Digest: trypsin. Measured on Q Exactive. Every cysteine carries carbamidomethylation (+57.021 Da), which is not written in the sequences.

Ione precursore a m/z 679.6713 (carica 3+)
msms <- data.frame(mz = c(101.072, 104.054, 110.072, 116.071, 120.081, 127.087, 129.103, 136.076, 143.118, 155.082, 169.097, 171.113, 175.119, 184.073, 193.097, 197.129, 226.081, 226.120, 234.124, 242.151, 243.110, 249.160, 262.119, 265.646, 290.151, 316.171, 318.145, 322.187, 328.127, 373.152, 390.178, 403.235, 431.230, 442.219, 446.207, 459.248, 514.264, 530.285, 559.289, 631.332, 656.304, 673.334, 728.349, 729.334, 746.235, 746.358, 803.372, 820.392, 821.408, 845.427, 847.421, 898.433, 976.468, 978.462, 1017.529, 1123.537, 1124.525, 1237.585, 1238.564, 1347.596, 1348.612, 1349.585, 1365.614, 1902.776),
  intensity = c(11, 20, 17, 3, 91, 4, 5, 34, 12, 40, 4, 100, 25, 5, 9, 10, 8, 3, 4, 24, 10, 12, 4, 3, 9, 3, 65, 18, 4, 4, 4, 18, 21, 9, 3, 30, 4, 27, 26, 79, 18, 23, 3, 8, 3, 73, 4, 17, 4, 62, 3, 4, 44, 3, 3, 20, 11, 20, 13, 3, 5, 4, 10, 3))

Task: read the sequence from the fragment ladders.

Precursor neutral mass is 2035.992 Da (m/z 679.6713, charge state 3+).

We read the y series from the C-terminus, starting from water plus a proton (19.018):
y1 175.119: +156.101 = R
y2 322.187: +147.068 = F
y3 459.248: +137.061 = H
y4 530.285: +71.037 = A
y5 631.332: +101.047 = T
y6 746.358: +115.026 = D
y7 845.427: +99.069 = V
y8 976.468: +131.041 = M
y9 1123.537: +147.069 = F
y10 1237.585: +114.048 = N
From the end of the y ladder to the whole peptide (MH+): 799.41 = a gap (residues unknown)

b series (read from the N-terminus; start 1.007, a proton):
b2 171.113: +170.106 = a gap that may be A + V, or G + L/I (this step gives no order)
b3 242.151: +71.038 = A
b? 559.289: +317.138 = a gap that may be M + W (this step gives no order)

Between the cleavages of b 559.289 and y 1237.585, by the precursor mass: 241.13 = a gap that may be L/I + Q (this step gives no order)

What the steps support is [gap 170.106]A[gap 317.138][gap 241.13]NFMVDTAHFR; they leave the rest open.

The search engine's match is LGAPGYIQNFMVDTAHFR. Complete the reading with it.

Gap 170.106 -> LG (170.106)
Gap 317.138 -> PGY (317.138)
Gap 241.13 -> IQ (241.143)
Total: 2035.994 Da calculated, 2035.992 Da from the precursor.

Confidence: secure
Labelled peaks: immonium Q (101.072), immonium M (104.054), immonium H (110.072), immonium F (120.081), PG-CO internal (127.087), immonium Y (136.076), a2 (143.118), PG internal (155.082), AP internal (169.097), b2 (171.113), y1 (175.119), GAP internal (226.120), NF-CO internal (234.124), b3 (242.151), QN internal (243.110), NF internal (262.119), y4^2 (265.646), y5^2 (316.171), PGY internal (318.145), y2 (322.187), QNF internal (390.178), PGYI internal (431.230), y3-NH3 (442.219), y3 (459.248), y4 (530.285), b6 (559.289), y5 (631.332), PGYIQN internal (673.334), y6-H2O (728.349), y6-NH3 (729.334), y6 (746.358), y7 (845.427), y15^2 (898.433), y8 (976.468), y9 (1123.537), y10 (1237.585), y11-NH3 (1348.612)